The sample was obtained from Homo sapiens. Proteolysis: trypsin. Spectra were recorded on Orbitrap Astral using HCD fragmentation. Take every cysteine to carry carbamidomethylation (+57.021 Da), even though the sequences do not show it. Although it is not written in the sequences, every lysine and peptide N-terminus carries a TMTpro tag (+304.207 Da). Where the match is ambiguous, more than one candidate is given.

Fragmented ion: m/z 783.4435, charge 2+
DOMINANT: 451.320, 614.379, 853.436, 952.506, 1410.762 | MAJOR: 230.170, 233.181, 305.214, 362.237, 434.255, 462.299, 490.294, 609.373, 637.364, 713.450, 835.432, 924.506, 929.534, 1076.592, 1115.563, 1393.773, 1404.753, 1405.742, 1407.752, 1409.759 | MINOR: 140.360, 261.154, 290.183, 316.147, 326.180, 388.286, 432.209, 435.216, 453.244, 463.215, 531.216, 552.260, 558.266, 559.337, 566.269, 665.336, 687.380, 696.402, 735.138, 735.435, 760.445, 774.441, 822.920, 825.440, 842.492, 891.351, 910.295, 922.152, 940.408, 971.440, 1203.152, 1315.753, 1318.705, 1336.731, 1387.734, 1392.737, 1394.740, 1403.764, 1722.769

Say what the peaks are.
y(1) (451.32), y(2) (614.38), y(3) (713.45), y(4) (842.49), y(5) (929.53), y(6) (1076.59), b(1) (362.24), b(2) (490.29), b(3) (637.36), b(5) (853.44), b(6) (952.51), b(7) (1115.56), b(5)-H2O (835.43), a(2) (462.30), a(3) (609.37), a(5) (825.44), a(6) (924.51), prec-H2O^2 (774.44), int. SEV (316.15), int. FSEV (463.22), tag ion (305.21)

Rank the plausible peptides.
GQFSEVYK
Est. probability: 0.99

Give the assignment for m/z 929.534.
The peak at m/z 929.534 is y(5): the last 5 residues (SEVYK), charge 1+.

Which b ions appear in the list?
b1, b2, b3, b5, b6 and b7.